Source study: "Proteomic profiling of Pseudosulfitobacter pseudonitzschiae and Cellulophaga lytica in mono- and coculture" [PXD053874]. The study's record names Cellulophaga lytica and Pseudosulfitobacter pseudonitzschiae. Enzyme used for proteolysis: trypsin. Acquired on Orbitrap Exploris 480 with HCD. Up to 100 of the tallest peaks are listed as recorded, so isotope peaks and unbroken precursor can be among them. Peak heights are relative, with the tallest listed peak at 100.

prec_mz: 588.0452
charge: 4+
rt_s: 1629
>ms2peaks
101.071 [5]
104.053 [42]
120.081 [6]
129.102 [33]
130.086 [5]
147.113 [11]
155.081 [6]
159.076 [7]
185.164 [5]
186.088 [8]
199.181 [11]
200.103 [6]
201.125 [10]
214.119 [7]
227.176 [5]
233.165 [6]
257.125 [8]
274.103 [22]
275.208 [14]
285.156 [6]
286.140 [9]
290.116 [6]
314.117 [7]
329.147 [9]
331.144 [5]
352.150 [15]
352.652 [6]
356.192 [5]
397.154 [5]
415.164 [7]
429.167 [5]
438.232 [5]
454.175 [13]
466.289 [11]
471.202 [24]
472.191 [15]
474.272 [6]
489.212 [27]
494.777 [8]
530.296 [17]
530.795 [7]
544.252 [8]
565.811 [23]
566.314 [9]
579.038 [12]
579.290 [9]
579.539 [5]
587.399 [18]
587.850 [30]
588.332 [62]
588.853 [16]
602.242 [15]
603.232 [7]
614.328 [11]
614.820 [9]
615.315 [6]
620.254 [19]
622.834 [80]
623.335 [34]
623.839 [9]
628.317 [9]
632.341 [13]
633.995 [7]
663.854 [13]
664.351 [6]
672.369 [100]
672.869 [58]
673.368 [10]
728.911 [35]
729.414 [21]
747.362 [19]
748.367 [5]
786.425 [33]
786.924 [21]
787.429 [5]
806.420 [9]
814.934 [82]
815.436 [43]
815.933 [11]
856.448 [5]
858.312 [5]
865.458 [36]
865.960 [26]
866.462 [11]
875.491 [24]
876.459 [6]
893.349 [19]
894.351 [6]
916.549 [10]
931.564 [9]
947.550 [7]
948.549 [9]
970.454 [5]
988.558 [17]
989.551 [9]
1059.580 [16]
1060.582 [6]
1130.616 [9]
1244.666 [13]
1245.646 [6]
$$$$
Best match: QAMTGMTGDIVNAAIKDNNEKK
How sure: 0.99
Chemical formula: C96H165N29O35S2 | Source protein: Tetratricopeptide TPR_1 repeat-containing protein (Celly_2415, F0RHG6) | Position in protein: 110-131 | Observed mass: 2348.152 Da
Ions assigned: 101.071 [a1] | 104.053 [M immonium] | 129.102 [y1-H2O] | 130.086 [y1-NH3] | 147.113 [y1] | 159.076 [internal TG] | 186.088 [internal NA] | 200.103 [b2] | 214.119 [internal VN] | 257.125 [internal NAA] | 274.103 [internal TGD] | 275.208 [y2] | 285.156 [internal VNA] | 286.140 [internal GDI] | 290.116 [internal MTG] | 314.117 [b3-NH3] | 331.144 [b3] | 356.192 [internal VNAA] | 415.164 [b4-NH3] | 438.232 [y7++] | 471.202 [b5-H2O] | 472.191 [b5-NH3] | 489.212 [b5] | 494.777 [y8++] | 530.296 [y9++] | 530.795 [y9++ iso1] | 565.811 [y10++] | 566.314 [y10++ iso1] | 602.242 [b6-H2O] | 603.232 [b6-NH3] | 614.328 [y5-H2O] | 620.254 [b6] | 622.834 [y11++] | 623.335 [y11++ iso1] | 623.839 [y11++ iso2] | 632.341 [y5] | 663.854 [y12-NH3++] | 664.351 [y12-NH3++ iso1] | 672.369 [y12++] | 672.869 [y12++ iso1] | 673.368 [y12++ iso2] | 728.911 [y13++] | 729.414 [y13++ iso1] | 747.362 [y6] | 748.367 [y6 iso1] | 786.425 [y14++] | 786.924 [y14++ iso1] | 787.429 [y14++ iso2] | 806.420 [y15-NH3++] | 814.934 [y15++] | 815.436 [y15++ iso1] | 815.933 [y15++ iso2] | 856.448 [y16-H2O++] | 865.458 [y16++] | 865.960 [y16++ iso1] | 866.462 [y16++ iso2] | 893.349 [b9] | 894.351 [b9 iso1] | 1059.580 [y9] | 1060.582 [y9 iso1] | 1130.616 [y10] | 1244.666 [y11]